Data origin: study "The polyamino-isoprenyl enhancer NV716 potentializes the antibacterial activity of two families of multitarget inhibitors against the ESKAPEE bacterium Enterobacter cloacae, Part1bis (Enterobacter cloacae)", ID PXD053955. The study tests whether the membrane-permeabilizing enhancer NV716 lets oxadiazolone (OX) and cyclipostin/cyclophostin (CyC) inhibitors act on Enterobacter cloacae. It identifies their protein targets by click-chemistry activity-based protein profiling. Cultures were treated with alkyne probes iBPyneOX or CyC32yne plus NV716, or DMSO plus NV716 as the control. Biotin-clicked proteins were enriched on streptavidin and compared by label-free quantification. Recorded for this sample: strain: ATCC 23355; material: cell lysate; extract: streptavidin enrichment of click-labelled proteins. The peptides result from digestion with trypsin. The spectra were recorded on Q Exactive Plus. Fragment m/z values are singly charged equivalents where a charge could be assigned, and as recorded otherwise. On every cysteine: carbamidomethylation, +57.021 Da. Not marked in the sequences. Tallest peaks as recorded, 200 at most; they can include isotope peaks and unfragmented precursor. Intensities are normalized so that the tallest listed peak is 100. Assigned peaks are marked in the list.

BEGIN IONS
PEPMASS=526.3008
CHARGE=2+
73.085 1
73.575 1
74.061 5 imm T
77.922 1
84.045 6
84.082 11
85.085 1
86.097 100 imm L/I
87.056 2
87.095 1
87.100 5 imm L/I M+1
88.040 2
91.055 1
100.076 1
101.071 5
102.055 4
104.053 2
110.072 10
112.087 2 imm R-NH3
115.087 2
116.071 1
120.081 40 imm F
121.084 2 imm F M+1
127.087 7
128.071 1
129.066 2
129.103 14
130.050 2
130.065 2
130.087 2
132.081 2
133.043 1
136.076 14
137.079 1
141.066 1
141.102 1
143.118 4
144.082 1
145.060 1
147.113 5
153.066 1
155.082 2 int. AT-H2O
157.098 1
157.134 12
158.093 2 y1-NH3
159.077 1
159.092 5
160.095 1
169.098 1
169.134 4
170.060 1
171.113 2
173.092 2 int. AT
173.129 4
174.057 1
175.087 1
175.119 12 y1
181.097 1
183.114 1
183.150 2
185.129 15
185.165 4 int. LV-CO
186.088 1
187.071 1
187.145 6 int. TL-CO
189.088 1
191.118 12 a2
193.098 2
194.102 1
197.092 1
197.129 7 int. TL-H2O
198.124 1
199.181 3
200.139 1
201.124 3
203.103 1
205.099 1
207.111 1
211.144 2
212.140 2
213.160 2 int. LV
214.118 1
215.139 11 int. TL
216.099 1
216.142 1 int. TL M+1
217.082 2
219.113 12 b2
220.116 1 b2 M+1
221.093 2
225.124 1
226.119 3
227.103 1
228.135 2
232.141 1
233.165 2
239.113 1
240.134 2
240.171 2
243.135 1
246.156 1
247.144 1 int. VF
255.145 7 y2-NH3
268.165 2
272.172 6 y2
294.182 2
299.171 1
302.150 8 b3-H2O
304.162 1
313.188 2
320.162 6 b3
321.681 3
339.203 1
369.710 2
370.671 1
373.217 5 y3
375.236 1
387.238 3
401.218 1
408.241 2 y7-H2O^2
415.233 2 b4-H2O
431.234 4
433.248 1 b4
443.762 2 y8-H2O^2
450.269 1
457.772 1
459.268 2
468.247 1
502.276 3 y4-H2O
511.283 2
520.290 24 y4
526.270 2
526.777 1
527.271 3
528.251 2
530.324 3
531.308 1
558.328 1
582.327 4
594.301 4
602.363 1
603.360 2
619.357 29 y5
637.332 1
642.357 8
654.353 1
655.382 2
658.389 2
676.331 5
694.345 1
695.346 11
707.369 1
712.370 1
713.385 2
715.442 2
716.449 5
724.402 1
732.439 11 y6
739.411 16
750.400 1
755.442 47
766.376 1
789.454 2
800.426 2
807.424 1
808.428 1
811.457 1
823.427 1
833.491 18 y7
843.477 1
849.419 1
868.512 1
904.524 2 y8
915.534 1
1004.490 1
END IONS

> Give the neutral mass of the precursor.
1050.587 Da [(m/z − 1.00728) × 2].

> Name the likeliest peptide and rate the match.
#1 FATLVFTPR (99%)

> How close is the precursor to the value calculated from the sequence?
The error is +0.8 ppm, given a calculated m/z of 526.3004.

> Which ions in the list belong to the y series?
y1, y2, y3, y4, y5, y6, y7 and y8.

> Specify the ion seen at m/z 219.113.
The peak at m/z 219.113 is b2: the first 2 residues (FA), charge 1+.